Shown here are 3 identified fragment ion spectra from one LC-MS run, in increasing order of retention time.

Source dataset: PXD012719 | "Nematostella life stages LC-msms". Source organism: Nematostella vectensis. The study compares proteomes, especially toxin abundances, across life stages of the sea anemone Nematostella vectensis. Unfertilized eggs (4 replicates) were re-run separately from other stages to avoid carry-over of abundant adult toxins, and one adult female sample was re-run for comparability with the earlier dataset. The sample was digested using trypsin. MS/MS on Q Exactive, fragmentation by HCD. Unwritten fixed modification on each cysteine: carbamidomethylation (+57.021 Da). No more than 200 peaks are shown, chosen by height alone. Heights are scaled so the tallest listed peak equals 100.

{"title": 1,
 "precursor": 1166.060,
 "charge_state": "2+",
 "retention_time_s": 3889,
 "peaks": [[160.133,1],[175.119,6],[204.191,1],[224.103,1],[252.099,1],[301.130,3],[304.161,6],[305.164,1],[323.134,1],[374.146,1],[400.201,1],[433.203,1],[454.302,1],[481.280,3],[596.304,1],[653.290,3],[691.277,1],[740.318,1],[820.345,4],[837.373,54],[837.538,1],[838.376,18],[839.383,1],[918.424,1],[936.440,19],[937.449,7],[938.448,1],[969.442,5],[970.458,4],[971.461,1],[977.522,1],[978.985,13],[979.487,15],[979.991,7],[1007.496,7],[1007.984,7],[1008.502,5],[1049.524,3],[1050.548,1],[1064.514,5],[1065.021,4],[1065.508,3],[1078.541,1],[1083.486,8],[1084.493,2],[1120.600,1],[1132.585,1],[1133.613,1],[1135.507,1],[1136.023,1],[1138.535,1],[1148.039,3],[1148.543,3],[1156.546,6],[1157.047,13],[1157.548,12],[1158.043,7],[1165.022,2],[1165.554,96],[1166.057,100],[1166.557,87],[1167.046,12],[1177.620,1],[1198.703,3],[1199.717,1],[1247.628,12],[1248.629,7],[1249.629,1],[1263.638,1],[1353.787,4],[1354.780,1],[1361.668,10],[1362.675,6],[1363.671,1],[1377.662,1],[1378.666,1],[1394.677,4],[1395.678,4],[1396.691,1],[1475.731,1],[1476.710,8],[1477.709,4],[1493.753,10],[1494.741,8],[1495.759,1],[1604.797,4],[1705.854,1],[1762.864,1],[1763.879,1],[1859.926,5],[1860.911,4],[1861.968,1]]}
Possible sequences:
  MANGPPGTKDNPTIVPSGYEER with an M+1 precursor [99%]
Modified residues: none; Taxon: Nematostella vectensis; Neutral mass: 2330.105 Da (M+1 peak)
Fragment ions: y1 (175.119), y2 (304.161), y2 M+1 (305.164), b4 (374.146), y3 (433.203), int PPGTK (481.280), int PPGTKD (596.304), y5 (653.290), y6 (740.318), y7-NH3 (820.345), y7 (837.373), y7 M+1 (838.376), y7 M+2 (839.383), y8-H2O (918.424), y8 (936.440), y8 M+1 (937.449), y8 M+2 (938.448), b10 (969.442), y18-NH3²⁺ (970.458), y18²⁺ (978.985), y18²⁺ M+1 (979.487), y18²⁺ M+2 (979.991), y19²⁺ (1007.496), y9 (1049.524), y20²⁺ (1064.514), y20²⁺ M+1 (1065.021), b11 (1083.486), b11 M+1 (1084.493), prec-H2O²⁺ (1156.546), prec-NH3²⁺ (1157.047), prec-NH3²⁺ M+1 (1157.548), prec-NH3²⁺ M+2 (1158.043), prec²⁺ (1165.554), prec²⁺ M+1 (1166.057), prec²⁺ M+2 (1166.557), y11 (1247.628), y11 M+1 (1248.629), y11 M+2 (1249.629), y12 (1361.668), y12 M+1 (1362.675), y12 M+2 (1363.671), b14-NH3 (1377.662), b14-NH3 M+1 (1378.666), b14 (1394.677), b14 M+1 (1395.678), b14 M+2 (1396.691), b15-H2O (1475.731), y13 (1476.710), y13 M+1 (1477.709), b15 (1493.753), y14 (1604.797), y15 (1705.854), y16 (1762.864), y16 M+1 (1763.879), y17 (1859.926)

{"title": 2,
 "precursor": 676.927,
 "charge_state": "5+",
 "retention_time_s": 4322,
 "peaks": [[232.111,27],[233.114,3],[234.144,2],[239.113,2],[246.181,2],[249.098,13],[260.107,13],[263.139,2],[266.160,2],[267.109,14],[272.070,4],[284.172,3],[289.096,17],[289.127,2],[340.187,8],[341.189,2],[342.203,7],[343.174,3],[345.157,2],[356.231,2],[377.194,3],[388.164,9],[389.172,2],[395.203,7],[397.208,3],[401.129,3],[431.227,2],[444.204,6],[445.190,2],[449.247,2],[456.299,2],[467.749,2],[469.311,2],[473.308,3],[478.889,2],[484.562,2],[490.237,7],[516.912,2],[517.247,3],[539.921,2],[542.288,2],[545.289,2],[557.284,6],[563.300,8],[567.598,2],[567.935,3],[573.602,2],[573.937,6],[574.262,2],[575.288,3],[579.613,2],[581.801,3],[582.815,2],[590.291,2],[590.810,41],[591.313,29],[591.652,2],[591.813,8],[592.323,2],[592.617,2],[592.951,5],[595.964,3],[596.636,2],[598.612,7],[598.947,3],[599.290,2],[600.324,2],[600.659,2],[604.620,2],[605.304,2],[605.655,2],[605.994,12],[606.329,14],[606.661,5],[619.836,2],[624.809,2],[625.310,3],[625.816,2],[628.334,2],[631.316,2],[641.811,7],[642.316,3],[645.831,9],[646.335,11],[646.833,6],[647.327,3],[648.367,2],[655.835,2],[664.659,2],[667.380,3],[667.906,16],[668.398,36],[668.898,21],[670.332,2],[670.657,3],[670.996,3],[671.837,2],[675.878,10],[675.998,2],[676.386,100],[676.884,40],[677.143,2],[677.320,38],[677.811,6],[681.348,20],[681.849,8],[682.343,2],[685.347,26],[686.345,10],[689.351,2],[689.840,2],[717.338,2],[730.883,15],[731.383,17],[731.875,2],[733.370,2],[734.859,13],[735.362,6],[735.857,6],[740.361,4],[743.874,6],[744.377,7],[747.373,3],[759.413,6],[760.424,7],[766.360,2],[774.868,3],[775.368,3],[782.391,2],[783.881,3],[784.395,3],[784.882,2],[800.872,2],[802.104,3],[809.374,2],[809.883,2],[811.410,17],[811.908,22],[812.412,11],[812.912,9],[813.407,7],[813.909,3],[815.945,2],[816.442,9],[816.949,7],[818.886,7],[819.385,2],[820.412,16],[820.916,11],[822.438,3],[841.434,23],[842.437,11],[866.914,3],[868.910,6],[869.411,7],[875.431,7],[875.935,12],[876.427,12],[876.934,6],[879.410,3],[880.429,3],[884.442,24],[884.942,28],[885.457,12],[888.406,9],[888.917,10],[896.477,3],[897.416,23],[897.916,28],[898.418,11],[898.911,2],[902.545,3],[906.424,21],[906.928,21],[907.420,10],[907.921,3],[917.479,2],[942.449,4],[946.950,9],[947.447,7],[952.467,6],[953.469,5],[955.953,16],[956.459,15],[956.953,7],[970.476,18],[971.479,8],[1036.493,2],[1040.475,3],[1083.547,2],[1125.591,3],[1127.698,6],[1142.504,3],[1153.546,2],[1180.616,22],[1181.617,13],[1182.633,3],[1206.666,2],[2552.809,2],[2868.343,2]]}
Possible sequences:
  EHKPAAMFITHSESSTGVCQPLEGVGALCHK with an M+2 precursor [99%]
Modified residues: only the fixed ones; Taxon: Nematostella vectensis; Neutral mass: 3379.599 Da (M+2 peak)
Fragment ions: int VC-CO (232.111), int VC-CO M+1 (233.114), a2 (239.113), b2-H2O (249.098), int VC (260.107), y2-H2O (266.160), b2 (267.109), y2 (284.172), int CQ (289.096), int PLE (340.187), int PLE M+1 (341.189), y6²⁺ (343.174), int ALC (345.157), b3-H2O (377.194), int VCQ (388.164), int VCQ M+1 (389.172), b3 (395.203), int PLEG (397.208), y3 (444.204), int GVCQ (445.190), y13³⁺ (490.237), y10²⁺ (542.288), b5-H2O (545.289), y4 (557.284), b5 (563.300), y11-H2O²⁺ (581.801), y11²⁺ (590.810), y11²⁺ M+1 (591.313), y11²⁺ M+2 (591.813), b17³⁺ (604.620), y5 (628.334), y12-H2O²⁺ (645.831), y12-NH3²⁺ (646.335), y12-NH3²⁺ M+1 (646.833), y6 (685.347), y6 M+1 (686.345), y13²⁺ (734.859), y13²⁺ M+1 (735.362), y13²⁺ M+2 (735.857), b13²⁺ (740.361), b7-H2O (747.373), b14-H2O²⁺ (774.868), b14-H2O²⁺ M+1 (775.368), b14²⁺ (783.881), y14²⁺ (784.395), b15-NH3²⁺ (818.886), b15-NH3²⁺ M+1 (819.385), y8 (841.434), y8 M+1 (842.437), b16-H2O²⁺ (868.910), b16-NH3²⁺ (869.411), b17-H2O²⁺ (897.416), b17-NH3²⁺ (897.916), b17-NH3²⁺ M+1 (898.418), b17²⁺ (906.424), b17²⁺ M+1 (906.928), b18-H2O²⁺ (946.950), b18-H2O²⁺ M+1 (947.447), y9-H2O (952.467), y9-H2O M+1 (953.469), b18²⁺ (955.953), b18²⁺ M+1 (956.459), b18²⁺ M+2 (956.953), y9 (970.476), y9 M+1 (971.479), y10 (1083.547), y11 (1180.616), y11 M+1 (1181.617)

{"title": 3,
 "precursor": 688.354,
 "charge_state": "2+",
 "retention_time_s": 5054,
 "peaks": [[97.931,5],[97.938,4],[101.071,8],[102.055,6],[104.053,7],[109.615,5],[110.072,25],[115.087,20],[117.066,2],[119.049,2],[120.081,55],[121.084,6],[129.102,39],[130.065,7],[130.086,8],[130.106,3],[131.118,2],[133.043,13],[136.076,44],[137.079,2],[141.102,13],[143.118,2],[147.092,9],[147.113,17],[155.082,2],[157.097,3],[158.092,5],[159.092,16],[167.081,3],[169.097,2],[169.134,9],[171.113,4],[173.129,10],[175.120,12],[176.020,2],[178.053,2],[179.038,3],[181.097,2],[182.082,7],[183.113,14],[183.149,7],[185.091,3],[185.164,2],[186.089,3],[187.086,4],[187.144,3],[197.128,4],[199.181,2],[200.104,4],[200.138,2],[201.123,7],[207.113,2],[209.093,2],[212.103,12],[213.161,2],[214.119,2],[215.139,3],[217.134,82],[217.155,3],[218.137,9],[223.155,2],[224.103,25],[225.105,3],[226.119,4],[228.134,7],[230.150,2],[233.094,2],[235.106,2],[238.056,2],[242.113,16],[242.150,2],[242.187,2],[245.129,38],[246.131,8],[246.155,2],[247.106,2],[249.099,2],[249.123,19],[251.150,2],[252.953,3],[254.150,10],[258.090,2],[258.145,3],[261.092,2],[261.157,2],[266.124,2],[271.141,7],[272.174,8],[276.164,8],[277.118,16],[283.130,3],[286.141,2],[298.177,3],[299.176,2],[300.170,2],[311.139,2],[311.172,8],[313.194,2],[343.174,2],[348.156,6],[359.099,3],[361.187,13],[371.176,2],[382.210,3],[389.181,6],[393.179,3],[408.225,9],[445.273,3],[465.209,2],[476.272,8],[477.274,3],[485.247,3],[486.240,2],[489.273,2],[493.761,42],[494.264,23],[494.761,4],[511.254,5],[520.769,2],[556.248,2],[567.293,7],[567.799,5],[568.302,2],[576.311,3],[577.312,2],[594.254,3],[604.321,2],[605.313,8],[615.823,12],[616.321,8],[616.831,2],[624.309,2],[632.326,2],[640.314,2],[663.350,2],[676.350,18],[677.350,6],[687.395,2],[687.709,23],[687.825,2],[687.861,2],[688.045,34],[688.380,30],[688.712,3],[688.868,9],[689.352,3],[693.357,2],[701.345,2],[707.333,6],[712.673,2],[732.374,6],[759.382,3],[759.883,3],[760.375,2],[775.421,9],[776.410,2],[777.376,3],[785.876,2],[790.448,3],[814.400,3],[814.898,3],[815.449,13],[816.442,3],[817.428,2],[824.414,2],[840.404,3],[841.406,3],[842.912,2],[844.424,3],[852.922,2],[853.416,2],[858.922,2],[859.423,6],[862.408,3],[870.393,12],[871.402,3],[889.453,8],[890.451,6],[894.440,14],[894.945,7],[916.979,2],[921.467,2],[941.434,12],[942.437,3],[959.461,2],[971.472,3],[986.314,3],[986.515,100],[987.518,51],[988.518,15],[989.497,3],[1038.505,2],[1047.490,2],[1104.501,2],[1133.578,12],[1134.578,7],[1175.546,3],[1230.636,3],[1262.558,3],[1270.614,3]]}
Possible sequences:
  GSPFPNVAESIEK with an M+1 precursor [99%]
Modified residues: none; Taxon: Nematostella vectensis; Neutral mass: 1374.693 Da (M+1 peak)
Fragment ions: immonium E (102.055), a2 (117.066), immonium F (120.081), immonium F M+1 (121.084), y1-H2O (129.102), y1-NH3 (130.086), y1-H2O M+1 (130.106), y1 (147.113), a3 (214.119), b3-H2O (224.103), b3-H2O M+1 (225.105), b3 (242.113), y2-H2O (258.145), int PNV (311.172), a4 (361.187), b4-H2O (371.176), int PNVA (382.210), b4 (389.181), y4 (476.272), y4 M+1 (477.274), y9-NH3²⁺ (485.247), b5 (486.240), y9²⁺ (493.761), y9²⁺ M+1 (494.264), y9²⁺ M+2 (494.761), int PNVAE (511.254), y10²⁺ (567.293), y10²⁺ M+1 (567.799), y10²⁺ M+2 (568.302), y5 (605.313), y11²⁺ (615.823), y11²⁺ M+1 (616.321), y6 (676.350), y6 M+1 (677.350), y7 (775.421), y8 (889.453), y8 M+1 (890.451), y9 (986.515), y9 M+1 (987.518), y9 M+2 (988.518), y10 (1133.578), y10 M+1 (1134.578), y11 (1230.636)